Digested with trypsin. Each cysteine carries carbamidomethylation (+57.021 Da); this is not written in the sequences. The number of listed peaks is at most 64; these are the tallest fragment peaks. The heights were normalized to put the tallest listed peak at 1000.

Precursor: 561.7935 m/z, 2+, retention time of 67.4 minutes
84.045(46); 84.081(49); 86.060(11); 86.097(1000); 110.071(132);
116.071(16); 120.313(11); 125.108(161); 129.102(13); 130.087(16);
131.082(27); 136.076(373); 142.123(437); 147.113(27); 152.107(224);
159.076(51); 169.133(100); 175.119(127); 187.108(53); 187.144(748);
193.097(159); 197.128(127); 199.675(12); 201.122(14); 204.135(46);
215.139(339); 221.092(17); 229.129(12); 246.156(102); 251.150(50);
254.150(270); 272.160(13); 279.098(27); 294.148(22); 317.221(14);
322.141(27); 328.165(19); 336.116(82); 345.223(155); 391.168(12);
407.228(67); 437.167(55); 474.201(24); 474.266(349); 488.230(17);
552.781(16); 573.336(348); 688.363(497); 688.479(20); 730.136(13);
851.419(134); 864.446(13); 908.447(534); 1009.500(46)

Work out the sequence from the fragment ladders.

The precursor ion at m/z 561.7935 carries charge 2+, so its neutral mass is 1121.572 Da.

Series: y; read from: C-terminus; start: water plus a proton (19.018):
y1 175.119: +156.101 = R
y2 246.156: +71.037 = A
y3 345.223: +99.067 = V
y4 474.266: +129.043 = E
y5 573.336: +99.070 = V
y6 688.363: +115.027 = D
y7 851.419: +163.056 = Y
y8 908.447: +57.028 = G
y9 1009.500: +101.053 = T
Mass difference, last y ion to MH+: 113.08 = L/I

Reading from the N-terminal end, the b series starts at a proton (1.007):
b2 215.139: +214.132 = maybe L/I + T; order not shown
b3 272.160: +57.021 = G

Matched to LTGYDVEVAR, 1121.572 Da calc. The ladders do not distinguish L from I.

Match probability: 99%
Assigned peaks:
  84.05 E-H2O immonium
  86.10 L/I immonium
  131.08 int(TG-CO)
  136.08 Y immonium
  159.08 int(TG)
  175.12 y1
  187.14 a2
  193.10 int(GY-CO)
  197.13 b2-H2O
  215.14 b2
  221.09 int(GY)
  229.13 y2-NH3
  246.16 y2
  254.15 b3-H2O
  272.16 b3
  279.10 int(YD)
  322.14 int(TGY)
  336.12 int(GYD)
  345.22 y3
  437.17 int(TGYD)
  474.27 y4
  573.34 y5
  688.36 y6
  851.42 y7
  908.45 y8
  1009.50 y9